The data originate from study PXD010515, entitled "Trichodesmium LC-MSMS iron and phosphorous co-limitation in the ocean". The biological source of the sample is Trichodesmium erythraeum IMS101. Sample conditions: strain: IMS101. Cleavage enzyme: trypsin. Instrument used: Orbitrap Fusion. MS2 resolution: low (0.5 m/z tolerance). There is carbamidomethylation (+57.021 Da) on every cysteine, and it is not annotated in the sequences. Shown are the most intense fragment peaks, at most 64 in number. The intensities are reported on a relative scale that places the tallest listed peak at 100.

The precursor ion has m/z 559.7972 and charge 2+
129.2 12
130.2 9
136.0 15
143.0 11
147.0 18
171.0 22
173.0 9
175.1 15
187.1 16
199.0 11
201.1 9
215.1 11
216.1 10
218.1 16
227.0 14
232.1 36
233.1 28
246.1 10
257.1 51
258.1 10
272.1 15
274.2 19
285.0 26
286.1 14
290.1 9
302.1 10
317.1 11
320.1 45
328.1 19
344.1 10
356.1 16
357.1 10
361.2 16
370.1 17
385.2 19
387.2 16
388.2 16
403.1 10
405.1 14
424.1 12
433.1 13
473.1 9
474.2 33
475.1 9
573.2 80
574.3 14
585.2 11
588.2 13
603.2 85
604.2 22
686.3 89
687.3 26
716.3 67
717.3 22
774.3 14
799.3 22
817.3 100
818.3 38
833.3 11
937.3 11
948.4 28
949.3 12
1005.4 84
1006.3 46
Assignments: 143.0 is a2, 171.0 is b2, 175.1 is y1, 232.1 is y2, 274.2 is a3, 302.1 is b3, 344.1 is y3-17, 361.2 is y3, 385.2 is b4-18, 403.1 is b4, 474.2 is y4, 475.1 is y4 M+1, 585.2 is y5-18, 603.2 is y5, 604.2 is y5 M+1, 716.3 is y6, 717.3 is y6 M+1, 799.3 is y7-18, 817.3 is y7, 818.3 is y7 M+1, 948.4 is y8, 949.3 is y8 M+1, 1005.4 is y9, 1006.3 is y9 M+1
Match: IGMTIELEGR
Reliability: 0.99
Formula: C47H83N13O16S
Monoisotopic mass: 1117.5801 Da
Precursor error: -0.3 ppm
Matched intensity: 49%
Cleavages seen: 9 of 9
Source protein: Pyruvate/2-oxoglutarate dehydrogenase complex,dihydrolipoamide dehydrogenase (E3) component (Tery_2251, Q112U4)
Position in protein: 151-160
Taxon: Trichodesmium erythraeum
Residues whose order the peaks leave open: none